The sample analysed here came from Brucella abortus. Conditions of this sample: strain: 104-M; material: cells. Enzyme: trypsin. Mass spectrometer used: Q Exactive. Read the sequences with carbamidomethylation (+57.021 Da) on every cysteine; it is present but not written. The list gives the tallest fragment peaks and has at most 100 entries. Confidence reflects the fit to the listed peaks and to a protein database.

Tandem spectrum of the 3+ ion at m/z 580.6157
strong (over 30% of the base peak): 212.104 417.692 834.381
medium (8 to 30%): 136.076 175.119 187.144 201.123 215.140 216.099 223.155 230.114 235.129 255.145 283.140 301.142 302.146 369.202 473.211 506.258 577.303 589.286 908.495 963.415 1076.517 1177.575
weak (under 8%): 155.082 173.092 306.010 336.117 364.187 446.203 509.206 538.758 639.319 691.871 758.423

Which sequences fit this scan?
GATAYVTLEPCAHHGR
How sure: high, 99%

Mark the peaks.
mz,ion
136.076,Y immonium
155.082,int(AT-H2O)
173.092,int(AT)
175.119,y1
187.144,int(TL-CO)
201.123,int(VT)
212.104,b3-H2O
215.140,int(TL)
230.114,b3
283.140,b4-H2O
364.187,int(YVT)
369.202,y3
417.692,y7^2
446.203,b5-H2O
473.211,y8-H2O^2
506.258,y4
538.758,y9^2
577.303,y5
589.286,y10^2
834.381,y7
963.415,y8
1076.517,y9
1177.575,y10

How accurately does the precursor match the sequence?
The calculated m/z equals 580.6143; accordingly, the error equals +2.5 ppm.

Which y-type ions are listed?
y1, y3, y4, y5, y7, y8, y9 and y10.

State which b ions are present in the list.
b3.